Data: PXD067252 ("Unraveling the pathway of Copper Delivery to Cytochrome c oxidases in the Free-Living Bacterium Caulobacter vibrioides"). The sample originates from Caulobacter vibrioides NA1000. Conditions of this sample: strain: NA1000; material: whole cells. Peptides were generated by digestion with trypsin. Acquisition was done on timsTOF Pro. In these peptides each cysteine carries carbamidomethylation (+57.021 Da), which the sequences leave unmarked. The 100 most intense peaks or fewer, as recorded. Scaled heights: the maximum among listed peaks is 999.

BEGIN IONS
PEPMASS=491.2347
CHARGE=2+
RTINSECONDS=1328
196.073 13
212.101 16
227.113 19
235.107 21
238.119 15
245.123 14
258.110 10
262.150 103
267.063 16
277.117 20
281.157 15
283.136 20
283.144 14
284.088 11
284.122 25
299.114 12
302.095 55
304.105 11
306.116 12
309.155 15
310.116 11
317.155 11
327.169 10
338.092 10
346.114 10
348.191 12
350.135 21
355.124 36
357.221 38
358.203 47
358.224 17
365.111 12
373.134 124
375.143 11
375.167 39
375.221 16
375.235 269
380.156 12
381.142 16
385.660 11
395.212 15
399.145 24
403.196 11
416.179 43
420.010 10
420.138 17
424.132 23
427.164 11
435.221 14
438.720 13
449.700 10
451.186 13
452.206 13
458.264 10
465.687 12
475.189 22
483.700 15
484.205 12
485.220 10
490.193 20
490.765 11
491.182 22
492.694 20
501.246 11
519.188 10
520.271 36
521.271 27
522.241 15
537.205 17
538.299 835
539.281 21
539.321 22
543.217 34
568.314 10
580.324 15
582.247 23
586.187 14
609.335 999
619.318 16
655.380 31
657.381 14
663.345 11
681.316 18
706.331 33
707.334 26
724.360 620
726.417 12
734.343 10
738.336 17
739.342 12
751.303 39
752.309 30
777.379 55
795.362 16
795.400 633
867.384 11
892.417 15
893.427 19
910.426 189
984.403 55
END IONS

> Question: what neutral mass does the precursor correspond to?
Applying (m/z − 1.00728) × 2 yields 980.455 Da.

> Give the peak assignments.
ion	m/z
int AY	235.107
y2-NH3	245.123
b3	258.110
y2	262.150
int AYL	348.191
int DAY	350.135
b4-H2O	355.124
y3-H2O	357.221
y3-H2O isotope	358.224
b4	373.134
y3	375.235
int AYLS	435.221
y4	538.299
y5	609.335
y6	724.360
y7	795.400
y8-H2O	892.417
y8	910.426

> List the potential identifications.
ADADAYLSR (high, 99%)

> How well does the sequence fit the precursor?
A theoretical m/z of 491.2354 puts the error at -1.5 ppm.

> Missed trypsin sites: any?
None were missed.

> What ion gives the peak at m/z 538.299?
m/z 538.299 = y4; the last 4 residues (YLSR), charge 1+.

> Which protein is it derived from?
Conserved hypothetical cytosolic protein (CCNA_01139, A0A0H3C6K4), residues 164 to 172.